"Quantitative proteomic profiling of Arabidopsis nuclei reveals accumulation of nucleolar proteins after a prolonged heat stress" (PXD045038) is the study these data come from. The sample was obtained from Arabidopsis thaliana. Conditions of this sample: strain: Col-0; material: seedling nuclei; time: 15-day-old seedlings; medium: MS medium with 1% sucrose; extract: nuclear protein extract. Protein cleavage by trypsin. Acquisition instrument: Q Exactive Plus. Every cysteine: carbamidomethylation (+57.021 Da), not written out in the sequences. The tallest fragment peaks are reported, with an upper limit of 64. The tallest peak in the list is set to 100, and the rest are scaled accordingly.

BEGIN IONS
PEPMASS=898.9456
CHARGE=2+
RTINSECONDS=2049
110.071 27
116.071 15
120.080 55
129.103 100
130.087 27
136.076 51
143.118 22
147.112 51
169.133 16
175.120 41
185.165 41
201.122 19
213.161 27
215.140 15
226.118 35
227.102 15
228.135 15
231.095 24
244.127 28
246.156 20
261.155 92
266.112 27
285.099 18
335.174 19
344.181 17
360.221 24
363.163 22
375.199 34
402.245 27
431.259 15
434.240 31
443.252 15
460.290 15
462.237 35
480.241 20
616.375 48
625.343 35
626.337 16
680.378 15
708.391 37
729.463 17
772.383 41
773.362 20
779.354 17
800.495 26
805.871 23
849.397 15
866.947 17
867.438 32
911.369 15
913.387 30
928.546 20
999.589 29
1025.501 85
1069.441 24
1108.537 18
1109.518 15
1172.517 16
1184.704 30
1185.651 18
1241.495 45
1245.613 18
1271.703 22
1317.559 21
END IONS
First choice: GLFGIHM(+15.99)PGYYNAVNK (probable, 90%)
Error: +2.8 ppm
Bond coverage: 7 of 15
Measured neutral mass: 1795.877 Da
Identified fragments:
147.112 → y1
261.155 → y2
360.221 → y3
431.259 → y4
1025.501 → y9
375.199 → b4
625.343 → b6
772.383 → b7
129.103 → y1-H2O
130.087 → y1-NH3
244.127 → y2-NH3
1108.537 → y10-CH4SO
143.118 → a2
866.947 → prec-CH4SO 2+
110.071 → immonium H
120.080 → immonium F
136.076 → immonium Y